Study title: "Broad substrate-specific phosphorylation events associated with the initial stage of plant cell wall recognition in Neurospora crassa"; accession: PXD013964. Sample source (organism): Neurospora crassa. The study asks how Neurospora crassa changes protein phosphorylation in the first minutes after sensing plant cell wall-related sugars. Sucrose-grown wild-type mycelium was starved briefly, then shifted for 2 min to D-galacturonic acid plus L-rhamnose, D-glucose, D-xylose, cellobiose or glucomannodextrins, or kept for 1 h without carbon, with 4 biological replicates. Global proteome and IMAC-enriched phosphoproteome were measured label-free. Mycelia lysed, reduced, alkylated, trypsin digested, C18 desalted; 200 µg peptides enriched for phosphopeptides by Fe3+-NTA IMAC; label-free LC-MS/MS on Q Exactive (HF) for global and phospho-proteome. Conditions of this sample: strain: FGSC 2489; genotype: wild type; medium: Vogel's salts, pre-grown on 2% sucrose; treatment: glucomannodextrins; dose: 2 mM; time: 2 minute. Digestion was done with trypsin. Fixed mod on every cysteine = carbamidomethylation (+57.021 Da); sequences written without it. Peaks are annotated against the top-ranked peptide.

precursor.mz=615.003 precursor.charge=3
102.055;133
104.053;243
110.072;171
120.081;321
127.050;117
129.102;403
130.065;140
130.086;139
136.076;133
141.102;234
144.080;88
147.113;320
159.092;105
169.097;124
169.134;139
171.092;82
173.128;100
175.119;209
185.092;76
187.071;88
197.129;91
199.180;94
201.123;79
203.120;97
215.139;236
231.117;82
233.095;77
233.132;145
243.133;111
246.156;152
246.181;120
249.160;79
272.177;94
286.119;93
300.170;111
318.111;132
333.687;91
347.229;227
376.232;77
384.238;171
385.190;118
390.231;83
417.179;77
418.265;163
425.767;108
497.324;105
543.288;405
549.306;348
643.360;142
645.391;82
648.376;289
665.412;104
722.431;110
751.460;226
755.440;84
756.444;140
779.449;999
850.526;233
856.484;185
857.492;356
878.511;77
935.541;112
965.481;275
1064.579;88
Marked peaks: none
Top hit: unknown
Precursor neutral mass: 1841.987 Da